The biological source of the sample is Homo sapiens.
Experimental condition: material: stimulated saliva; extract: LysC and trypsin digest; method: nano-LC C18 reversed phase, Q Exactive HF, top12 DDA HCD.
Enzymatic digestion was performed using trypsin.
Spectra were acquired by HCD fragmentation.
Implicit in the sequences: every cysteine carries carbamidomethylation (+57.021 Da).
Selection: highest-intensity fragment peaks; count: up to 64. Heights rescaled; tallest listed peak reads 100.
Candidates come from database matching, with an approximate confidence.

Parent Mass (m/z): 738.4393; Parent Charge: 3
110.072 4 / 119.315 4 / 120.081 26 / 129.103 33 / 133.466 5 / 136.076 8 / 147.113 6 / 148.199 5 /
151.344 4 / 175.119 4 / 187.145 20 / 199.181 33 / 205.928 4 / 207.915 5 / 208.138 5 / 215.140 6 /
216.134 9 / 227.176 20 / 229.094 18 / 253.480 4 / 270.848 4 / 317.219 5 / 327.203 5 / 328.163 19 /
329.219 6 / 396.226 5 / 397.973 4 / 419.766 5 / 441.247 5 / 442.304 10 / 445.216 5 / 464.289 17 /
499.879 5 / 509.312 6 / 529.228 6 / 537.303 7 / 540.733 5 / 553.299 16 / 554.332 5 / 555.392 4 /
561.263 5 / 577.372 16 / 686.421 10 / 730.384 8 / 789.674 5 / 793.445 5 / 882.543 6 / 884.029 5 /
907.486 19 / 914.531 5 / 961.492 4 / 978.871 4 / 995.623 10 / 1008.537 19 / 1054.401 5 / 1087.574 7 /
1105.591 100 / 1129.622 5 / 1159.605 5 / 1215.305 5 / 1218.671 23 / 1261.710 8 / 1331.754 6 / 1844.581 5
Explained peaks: 120.081 [immonium F], 129.103 [y1-H2O], 147.113 [y1], 199.181 [a2], 216.134 [internal-SK], 227.176 [b2], 229.094 [internal-NN], 317.219 [y3], 327.203 [internal-NVI], 328.163 [internal-NNV], 329.219 [internal-ISK], 441.247 [internal-LNNV], 442.304 [internal-ISKL], 464.289 [y4], 529.228 [internal-PTNTD], 537.303 [b5-NH3], 553.299 [y10++], 554.332 [b5], 577.372 [y5], 793.445 [y7], 882.543 [b8], 907.486 [y8], 995.623 [b9], 1008.537 [y9], 1087.574 [y10-H2O], 1105.591 [y10], 1218.671 [y11], 1331.754 [y12]
Hits:
- LLNNVISKLLPTNTDIFGLK | very high
PTMs: none
Elemental formula: C102H173N25O29
Precursor error: +5.9 ppm
Share of listed intensity explained: 70%
Bond coverage: 12 of 19
Neutral mass: 2212.296 Da